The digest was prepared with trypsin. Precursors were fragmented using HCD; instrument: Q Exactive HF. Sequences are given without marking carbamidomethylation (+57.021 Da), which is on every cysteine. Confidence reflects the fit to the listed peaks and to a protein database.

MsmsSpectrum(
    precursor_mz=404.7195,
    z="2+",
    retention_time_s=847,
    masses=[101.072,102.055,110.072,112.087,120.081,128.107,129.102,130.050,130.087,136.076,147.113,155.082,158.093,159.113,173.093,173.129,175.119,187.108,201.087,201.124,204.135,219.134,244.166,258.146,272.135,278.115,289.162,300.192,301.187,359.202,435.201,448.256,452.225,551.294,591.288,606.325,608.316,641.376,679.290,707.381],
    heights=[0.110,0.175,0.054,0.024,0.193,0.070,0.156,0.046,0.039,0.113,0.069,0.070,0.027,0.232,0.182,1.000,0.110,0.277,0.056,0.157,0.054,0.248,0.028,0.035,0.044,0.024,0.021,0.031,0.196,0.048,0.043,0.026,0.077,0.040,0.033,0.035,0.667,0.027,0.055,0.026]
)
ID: TVGVYNR (0.99)
Mods: none
Monoisotopic mass: 807.4239 Da
Error: +0.7 ppm
Backbone bonds with an ion: 6 of 6
Measured neutral mass: 807.424 Da
Termini: one end was not made by the enzyme
Annotation: 112.087: R-NH3 immonium, 136.076: Y immonium, 158.093: y1-NH3, 173.129: a2, 175.119: y1, 201.124: b2, 258.146: b3, 272.135: y2-NH3, 278.115: internal YN, 289.162: y2, 435.201: y3-NH3, 452.225: y3, 551.294: y4, 591.288: y5-NH3, 608.316: y5, 707.381: y6